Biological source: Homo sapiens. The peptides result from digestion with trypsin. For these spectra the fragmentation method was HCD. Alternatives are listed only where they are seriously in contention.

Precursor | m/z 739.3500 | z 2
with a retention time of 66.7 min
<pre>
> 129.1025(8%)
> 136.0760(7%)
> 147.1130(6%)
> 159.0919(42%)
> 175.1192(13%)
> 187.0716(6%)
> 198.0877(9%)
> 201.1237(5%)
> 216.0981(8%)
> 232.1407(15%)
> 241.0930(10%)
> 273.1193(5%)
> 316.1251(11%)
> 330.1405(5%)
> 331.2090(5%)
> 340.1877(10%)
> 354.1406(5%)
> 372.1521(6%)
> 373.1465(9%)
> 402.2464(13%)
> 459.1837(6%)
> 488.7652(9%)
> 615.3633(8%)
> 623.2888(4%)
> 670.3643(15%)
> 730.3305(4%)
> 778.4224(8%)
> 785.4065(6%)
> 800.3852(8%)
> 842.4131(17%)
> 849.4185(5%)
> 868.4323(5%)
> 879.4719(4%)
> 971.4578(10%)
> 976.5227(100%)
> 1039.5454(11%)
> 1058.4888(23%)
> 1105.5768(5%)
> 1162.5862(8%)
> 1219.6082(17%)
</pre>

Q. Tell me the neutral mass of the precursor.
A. Multiplying (m/z − 1.00728) by 2 gives a neutral mass of 1476.685 Da.

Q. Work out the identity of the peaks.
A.
- 175.1192: y1 +R
- 232.1407: y2 +G
- 331.2090: y3 +V
- 402.2464: y4 +A
- 615.3633: y6 +NV
- 778.4224: y7 +Y
- 879.4719: y8 +T
- 976.5227: y9 +P
- 488.7652: y9^2
- 1162.5862: y11 +GE
- 1219.6082: y12 +G
- 316.1251: b3 +(carb)-SQG
- 373.1465: b4 +G
- 241.0930: b2-18
- 187.0716: GE internal
- 372.1521: QGGE internal
- 136.0760: immonium Y

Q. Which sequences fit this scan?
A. (carb)-SQGGEPTYNVAVGR
Confidence: 90%

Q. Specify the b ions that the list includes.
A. b3 and b4.